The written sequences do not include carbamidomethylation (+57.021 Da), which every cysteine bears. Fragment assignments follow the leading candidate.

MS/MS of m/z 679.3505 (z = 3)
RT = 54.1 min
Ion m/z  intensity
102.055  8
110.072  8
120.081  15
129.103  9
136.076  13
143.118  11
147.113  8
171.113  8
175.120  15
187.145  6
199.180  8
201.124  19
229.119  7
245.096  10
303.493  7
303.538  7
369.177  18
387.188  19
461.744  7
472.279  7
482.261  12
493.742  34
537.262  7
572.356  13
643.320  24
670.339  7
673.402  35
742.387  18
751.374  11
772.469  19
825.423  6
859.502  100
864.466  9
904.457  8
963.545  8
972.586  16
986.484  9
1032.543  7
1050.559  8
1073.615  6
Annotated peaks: 110.072 (imm(H)) | 120.081 (imm(F)) | 136.076 (imm(Y)) | 175.120 (y1+) | 201.124 (a2+) | 229.119 (b2+) | 461.744 (y8-CH4SO++) | 482.261 (b9++) | 493.742 (y8++) | 537.262 (y9++) | 643.320 (y5+) | 742.387 (y6+) | 751.374 (b7+) | 825.423 (y7-CH4SO+) | 864.466 (b8+) | 904.457 (y16++) | 986.484 (y8+) | 1032.543 (b10-H2O+) | 1050.559 (b10+)
Sequence: DLSGLHQIVSPM[Oxidation]VGTFYR (90%)
Calculated monoisotopic mass: 2035.0197 Da | Error: +4.9 ppm | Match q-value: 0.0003 | Precursor neutral mass: 2035.030 Da | Residues the ladder does not order: D1-L2, S3-Q7, P11-M12, G14-Y17

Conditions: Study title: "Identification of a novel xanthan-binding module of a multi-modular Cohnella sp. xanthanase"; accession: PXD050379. The sample originates from Cohnella sp. Sample conditions: strain: 56 VKM B-36720; genome: JAZDQE000000000; material: culture supernatant (secretome); extract: in-gel tryptic digest. Protease for the digest: trypsin. Instrument: Q Exactive HF (fragmentation by HCD).